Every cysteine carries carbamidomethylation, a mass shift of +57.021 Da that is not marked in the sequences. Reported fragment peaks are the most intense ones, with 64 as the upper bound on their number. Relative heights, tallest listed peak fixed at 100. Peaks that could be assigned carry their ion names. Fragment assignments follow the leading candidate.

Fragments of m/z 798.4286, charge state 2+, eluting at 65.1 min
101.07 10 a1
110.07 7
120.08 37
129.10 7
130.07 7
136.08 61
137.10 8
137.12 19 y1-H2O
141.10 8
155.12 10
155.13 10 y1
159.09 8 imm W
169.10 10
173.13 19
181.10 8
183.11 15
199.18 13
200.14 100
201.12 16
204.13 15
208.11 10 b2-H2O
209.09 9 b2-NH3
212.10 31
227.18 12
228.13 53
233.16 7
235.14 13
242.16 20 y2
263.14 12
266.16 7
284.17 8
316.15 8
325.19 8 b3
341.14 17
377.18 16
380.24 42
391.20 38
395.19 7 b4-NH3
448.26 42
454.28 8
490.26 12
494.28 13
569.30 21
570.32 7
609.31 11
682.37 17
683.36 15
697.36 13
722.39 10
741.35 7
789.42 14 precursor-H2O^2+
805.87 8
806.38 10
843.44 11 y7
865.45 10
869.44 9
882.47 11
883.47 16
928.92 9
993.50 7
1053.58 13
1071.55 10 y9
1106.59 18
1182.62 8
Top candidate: QPVSLDLSWTNISK(+8.01)
Reliability: 60%
Runners-up: something else, 40%
Neutral mass: 1594.843 Da

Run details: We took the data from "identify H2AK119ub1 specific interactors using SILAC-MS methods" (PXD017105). The analysed material came from Homo sapiens. The study seeks nuclear proteins that bind specifically to nucleosomes carrying H2A lysine 119 monoubiquitination. Immobilised unmodified H2A or H2AK119ub1 mononucleosomes were incubated with SILAC light or heavy 293T nuclear extracts, and the pull-downs were combined and analysed in forward and label-swapped reverse experiments, each in duplicate. Sample details: strain: HEK293T; material: nuclear extract pull-down; extract: mononucleosome pull-down, in-gel digest; bait: H2AK119ub1 mononucleosome and unmodified H2A mononucleosome mixed. Enzyme: trypsin. The peptide ions were fragmented by HCD; the mass spectrometer was Q Exactive.